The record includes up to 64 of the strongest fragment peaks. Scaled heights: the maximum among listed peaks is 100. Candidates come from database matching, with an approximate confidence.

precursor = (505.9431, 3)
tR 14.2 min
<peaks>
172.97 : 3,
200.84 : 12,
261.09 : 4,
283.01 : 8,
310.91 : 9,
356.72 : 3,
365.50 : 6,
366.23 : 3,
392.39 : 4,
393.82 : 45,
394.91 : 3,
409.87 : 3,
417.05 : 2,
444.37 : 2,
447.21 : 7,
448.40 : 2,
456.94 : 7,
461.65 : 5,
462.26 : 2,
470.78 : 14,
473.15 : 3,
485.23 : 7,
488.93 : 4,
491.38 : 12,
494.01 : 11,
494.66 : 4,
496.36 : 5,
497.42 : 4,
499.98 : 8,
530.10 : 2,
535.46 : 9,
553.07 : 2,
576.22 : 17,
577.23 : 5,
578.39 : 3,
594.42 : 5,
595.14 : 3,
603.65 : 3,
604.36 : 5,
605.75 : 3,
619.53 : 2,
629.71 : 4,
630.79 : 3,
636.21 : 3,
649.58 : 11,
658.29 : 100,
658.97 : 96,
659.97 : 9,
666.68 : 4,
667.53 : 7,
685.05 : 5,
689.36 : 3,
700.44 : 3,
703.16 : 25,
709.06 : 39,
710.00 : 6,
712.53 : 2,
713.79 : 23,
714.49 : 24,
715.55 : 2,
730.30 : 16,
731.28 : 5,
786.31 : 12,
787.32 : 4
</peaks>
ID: VTGGKWTPLESVGGK
Probability: 0.99
Calculated monoisotopic mass: 1514.8093 Da; Mass error: -1.2 ppm; Explained intensity: 44%; Bonds covered: 7 of 14; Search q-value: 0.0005; Precursor neutral mass: 1514.807 Da; Order not fixed by the main ion series: G3-T7, S11-V12, G13-K15
Matched peaks:
261.09 y3
393.82 y8^2
447.21 y5
448.40 y5 13C
470.78 b9^2
499.98 precursor-H2O^3
535.46 b10^2
576.22 y6
577.23 y6 13C
658.29 y13^2
689.36 y7
709.06 y14^2
730.30 b7
731.28 b7 13C
786.31 y8
787.32 y8 13C

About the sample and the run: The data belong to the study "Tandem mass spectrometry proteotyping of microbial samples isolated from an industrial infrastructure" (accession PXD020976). Proteins were cut into peptides with trypsin. The data come from LTQ Orbitrap. Expect fragment mass errors of up to 0.5 m/z.